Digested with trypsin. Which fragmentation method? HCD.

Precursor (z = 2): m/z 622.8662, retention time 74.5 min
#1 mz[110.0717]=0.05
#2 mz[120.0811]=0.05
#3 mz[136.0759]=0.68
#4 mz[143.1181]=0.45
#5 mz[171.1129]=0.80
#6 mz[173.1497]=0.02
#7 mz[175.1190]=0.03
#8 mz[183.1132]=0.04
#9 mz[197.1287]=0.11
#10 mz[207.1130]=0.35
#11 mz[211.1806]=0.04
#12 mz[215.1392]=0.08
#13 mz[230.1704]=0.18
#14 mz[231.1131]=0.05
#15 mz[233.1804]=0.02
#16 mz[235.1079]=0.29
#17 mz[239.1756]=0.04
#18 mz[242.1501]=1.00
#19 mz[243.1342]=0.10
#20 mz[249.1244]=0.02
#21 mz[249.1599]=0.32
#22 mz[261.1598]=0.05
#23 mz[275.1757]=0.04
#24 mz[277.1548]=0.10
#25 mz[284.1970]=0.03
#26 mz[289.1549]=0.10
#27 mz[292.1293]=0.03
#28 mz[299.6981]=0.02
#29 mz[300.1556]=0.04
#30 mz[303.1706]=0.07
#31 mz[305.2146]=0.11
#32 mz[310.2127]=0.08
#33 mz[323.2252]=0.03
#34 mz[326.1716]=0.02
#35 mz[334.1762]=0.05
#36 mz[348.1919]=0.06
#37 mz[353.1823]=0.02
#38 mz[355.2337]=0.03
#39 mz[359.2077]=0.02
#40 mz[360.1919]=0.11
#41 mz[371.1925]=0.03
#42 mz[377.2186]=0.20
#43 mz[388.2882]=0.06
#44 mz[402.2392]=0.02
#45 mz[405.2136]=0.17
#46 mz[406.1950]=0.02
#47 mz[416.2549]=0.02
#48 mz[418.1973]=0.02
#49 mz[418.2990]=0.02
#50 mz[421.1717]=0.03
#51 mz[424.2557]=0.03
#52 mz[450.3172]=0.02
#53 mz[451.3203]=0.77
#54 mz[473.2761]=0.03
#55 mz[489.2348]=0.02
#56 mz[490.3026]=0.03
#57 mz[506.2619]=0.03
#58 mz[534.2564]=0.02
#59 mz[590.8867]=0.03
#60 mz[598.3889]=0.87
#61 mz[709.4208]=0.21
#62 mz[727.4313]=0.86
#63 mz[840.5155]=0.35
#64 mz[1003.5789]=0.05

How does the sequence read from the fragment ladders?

For precursor m/z 622.8662 and charge 2+: neutral mass 1243.718 Da.

y series | from C-terminus | start H2O + H+ (19.018):
y1 451.3203: +432.3025 = K(+304.21)
y2 598.3889: +147.0686 = F
y3 727.4313: +129.0424 = E
y4 840.5155: +113.0842 = L/I
y5 1003.5789: +163.0634 = Y
Interval from the last y ion to the full peptide (MH+): 241.15 = possibly L/I + Q

b ladder (N-terminus first), start = proton (1.007):
b2 171.1129: +170.1056 = possibly A + V, or G + L/I
b3 242.1501: +71.0372 = A
b4 405.2136: +163.0635 = Y

What the steps support is <gap 170.1056>AYLEFK[TMTpro]; they leave the rest open. L = Leu or Ile.

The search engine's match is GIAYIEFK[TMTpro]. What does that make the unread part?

GI weighs 170.106, for the gap of 170.1056.
The whole peptide comes to 1243.714 Da, against 1243.718 measured.

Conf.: firm
Interpreted peaks: Imm-F at 120.08 | Imm-Y at 136.08 | a2+ at 143.12 | b2+ at 171.11 | internal-AY-CO at 207.11 | internal-IE-CO at 215.14 | internal-AY at 235.11 | b3+ at 242.15 | internal-IE at 243.13 | internal-YI-CO at 249.16 | internal-YI at 277.15 | cleaved tag at 305.21 | internal-IAY at 348.19 | a4+ at 377.22 | b4+ at 405.21 | internal-YIE at 406.20 | y1+ at 451.32 | y2+ at 598.39 | y3-H2O+ at 709.42 | y3+ at 727.43 | y4+ at 840.52 | y5+ at 1003.58